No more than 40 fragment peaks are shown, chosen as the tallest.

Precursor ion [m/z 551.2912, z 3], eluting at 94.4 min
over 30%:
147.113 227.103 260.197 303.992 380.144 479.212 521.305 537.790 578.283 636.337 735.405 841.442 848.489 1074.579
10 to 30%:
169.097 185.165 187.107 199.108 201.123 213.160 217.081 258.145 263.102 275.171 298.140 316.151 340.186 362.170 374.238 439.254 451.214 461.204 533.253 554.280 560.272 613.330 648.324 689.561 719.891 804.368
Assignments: 147.11 [y1] | 275.17 [y2] | 374.24 [y3] | 521.31 [y4] | 636.34 [y5] | 735.41 [y6] | 848.49 [y7] | 1074.58 [y9] | 537.79 [y9²⁺] | 187.11 [b2] | 316.15 [b3] | 479.21 [b4] | 578.28 [b5] | 804.37 [b7] | 258.15 [y2-NH3] | 169.10 [b2-H2O] | 298.14 [b3-H2O] | 461.20 [b4-H2O] | 560.27 [b5-H2O] | 451.21 [a4] | 185.17 [int. IV-CO] | 199.11 [int. PE-CO] | 213.16 [int. IV] | 217.08 [int. SE] | 227.10 [int. PE] | 263.10 [int. DF] | 340.19 [int. PEI] | 362.17 [int. VDF] | 380.14 [int. SEY] | 439.25 [int. VPEI] | 554.28 [int. PEIVD]
Match: VSEYVPEIVDFVQK (confidence 0.99)
PTMs: none | Monoisotopic mass: 1650.8505 Da | Intensity explained: 74% | Bonds covered: 11 of 13 | Protein match: Cysteine--tRNA ligase, cytoplasmic (CARS1, A0AAF6DLF4) | Location: 336-349 | Organism: Bos taurus | Residues whose order the peaks leave open: V1-S2, P6-E7

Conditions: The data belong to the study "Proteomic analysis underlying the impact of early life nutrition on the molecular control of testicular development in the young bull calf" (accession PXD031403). The sample was obtained from Bos taurus. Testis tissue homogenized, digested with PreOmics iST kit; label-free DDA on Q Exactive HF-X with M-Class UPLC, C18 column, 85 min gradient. Conditions of this sample: material: testes parenchyma. The sample was digested using trypsin. For these spectra the fragmentation method was HCD.